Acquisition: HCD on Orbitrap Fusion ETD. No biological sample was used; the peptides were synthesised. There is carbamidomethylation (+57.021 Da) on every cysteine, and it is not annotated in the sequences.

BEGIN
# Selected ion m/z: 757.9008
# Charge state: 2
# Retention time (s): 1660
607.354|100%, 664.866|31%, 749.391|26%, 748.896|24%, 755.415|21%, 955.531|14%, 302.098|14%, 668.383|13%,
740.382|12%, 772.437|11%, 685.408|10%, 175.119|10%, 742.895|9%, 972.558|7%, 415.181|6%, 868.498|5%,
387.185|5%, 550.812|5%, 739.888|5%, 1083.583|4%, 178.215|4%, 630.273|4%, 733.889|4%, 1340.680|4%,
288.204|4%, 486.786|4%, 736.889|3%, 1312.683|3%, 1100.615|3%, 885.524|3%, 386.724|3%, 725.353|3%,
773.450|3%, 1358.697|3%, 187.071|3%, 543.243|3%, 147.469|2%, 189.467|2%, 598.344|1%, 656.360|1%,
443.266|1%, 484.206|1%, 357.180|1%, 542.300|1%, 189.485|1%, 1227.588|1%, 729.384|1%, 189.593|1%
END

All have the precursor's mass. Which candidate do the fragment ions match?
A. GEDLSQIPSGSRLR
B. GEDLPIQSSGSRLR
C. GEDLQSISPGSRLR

Which one? C, GEDLQSISPGSRLR.

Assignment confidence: 99%
Explained peaks: 175.119 is y1, 187.071 is b2, 288.204 is y2, 302.098 is b3, 357.180 is internal DLQ, 386.724 is y7++, 387.185 is a4, 415.181 is b4, 443.266 is y8++, 486.786 is y9++, 542.300 is y10-NH3++, 543.243 is b5, 550.812 is y10++, 598.344 is y11-H2O++, 607.354 is y11++, 630.273 is b6, 656.360 is y12-NH3++, 664.866 is y12++, 668.383 is y6-NH3, 685.408 is y6, 725.353 is b7-H2O, 729.384 is y13++, 748.896 is prec-H2O++, 749.391 is prec-NH3++, 755.415 is y7-NH3, 772.437 is y7, 773.450 is y7 isotope, 868.498 is y8-NH3, 885.524 is y8, 955.531 is y9-NH3, 972.558 is y9, 1083.583 is y10-NH3, 1100.615 is y10, 1227.588 is b12, 1312.683 is a13, 1340.680 is b13